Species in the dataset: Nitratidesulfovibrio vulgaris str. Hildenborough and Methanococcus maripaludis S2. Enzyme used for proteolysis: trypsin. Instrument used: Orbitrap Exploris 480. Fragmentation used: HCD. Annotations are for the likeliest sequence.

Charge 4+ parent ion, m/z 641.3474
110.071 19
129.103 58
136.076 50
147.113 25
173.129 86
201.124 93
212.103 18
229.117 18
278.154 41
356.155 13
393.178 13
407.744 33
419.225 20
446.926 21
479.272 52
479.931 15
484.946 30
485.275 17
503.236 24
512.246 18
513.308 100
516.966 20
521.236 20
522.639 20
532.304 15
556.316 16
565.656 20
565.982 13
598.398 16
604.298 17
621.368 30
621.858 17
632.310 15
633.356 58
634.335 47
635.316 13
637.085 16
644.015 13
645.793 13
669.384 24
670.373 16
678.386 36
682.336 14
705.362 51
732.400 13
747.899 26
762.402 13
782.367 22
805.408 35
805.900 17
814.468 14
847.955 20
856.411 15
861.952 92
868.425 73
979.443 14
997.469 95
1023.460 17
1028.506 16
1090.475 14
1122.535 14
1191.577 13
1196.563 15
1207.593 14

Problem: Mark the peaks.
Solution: 997.47 y8, 868.43 y7, 129.10 y1-H2O, 705.36 y6, 136.08 immonium Y, 634.34 y5, 278.15 y2, 678.39 b12 2+, 407.74 b7 2+, 484.95 b13 3+, 621.37 b11 2+, 147.11 y1, 669.38 b12-H2O 2+, 503.24 y4-H2O, 565.66 b15 3+, 522.64 b14 3+, 521.24 y4, 604.30 y10 2+, 637.09 prec-NH3 4+, 598.40 b5, 1207.59 y10, 814.47 b7, 979.44 y8-H2O, 393.18 y3, 762.40 b20 3+

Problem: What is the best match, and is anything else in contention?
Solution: IRISKTDLEGKNPLEYALQDMK, very strong

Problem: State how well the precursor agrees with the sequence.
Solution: From the calculated m/z, 641.3454, an error of +3.2 ppm follows.